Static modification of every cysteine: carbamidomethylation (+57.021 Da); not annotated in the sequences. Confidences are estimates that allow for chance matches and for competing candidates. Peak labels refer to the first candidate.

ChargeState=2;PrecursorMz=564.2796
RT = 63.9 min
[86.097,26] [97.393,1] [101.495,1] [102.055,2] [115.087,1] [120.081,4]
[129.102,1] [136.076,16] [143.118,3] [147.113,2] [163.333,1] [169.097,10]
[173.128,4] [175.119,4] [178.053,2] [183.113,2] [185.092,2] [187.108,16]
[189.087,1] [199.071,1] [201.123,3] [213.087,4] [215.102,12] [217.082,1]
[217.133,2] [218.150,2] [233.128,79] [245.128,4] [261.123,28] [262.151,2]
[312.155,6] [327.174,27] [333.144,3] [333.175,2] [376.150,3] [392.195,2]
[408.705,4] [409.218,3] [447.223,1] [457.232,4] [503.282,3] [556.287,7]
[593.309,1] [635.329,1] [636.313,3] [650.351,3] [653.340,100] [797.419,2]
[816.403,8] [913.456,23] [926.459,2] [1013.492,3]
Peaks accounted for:
m/z 175.119: y1
m/z 262.151: y2
m/z 409.218: y3
m/z 556.287: y4
m/z 653.340: y5
m/z 327.174: y5^2
m/z 816.403: y6
m/z 408.705: y6^2
m/z 913.456: y7
m/z 457.232: y7^2
m/z 215.102: b2
m/z 312.155: b3
m/z 392.195: y3-NH3
m/z 635.329: y5-H2O
m/z 636.313: y5-NH3
m/z 187.108: a2
m/z 185.092: internal DP-CO
m/z 213.087: internal DP
m/z 217.133: internal PF-CO
m/z 233.128: internal PY-CO
m/z 245.128: internal PF
m/z 261.123: internal PY
m/z 376.150: internal DPY
m/z 120.081: Imm-F
m/z 136.076: Imm-Y
What it could be: {"VDPYPFFSR": "99%"}
Modified residues: none
Precursor mass error: -0.1 ppm
Cleavages seen: 7 of 8
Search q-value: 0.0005
Protein: Uncharacterized protein (PLOB_00033580, A0ABN8NZN7)
Location: 745-753
Protein's organism: Porites lobata
Specificity: one end was not made by the enzyme

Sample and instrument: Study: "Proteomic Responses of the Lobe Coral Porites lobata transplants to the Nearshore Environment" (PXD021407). The sample was obtained from Porites lobata. Coral host S9 fraction in 6 M urea, centrifuged to remove zooxanthellae; reduced, alkylated, trypsin-digested; nanoLC C18 (5-35% acetonitrile, 90 min) on Q Exactive, top-20 DDA, triplicate injections, QC every 5th injection. Recorded for this sample: material: coral fragment; extract: host S9 post-mitochondrial protein fraction, tryptic digest. Proteolysis was carried out with trypsin. Instrument used: Q Exactive. Fragmentation used: HCD.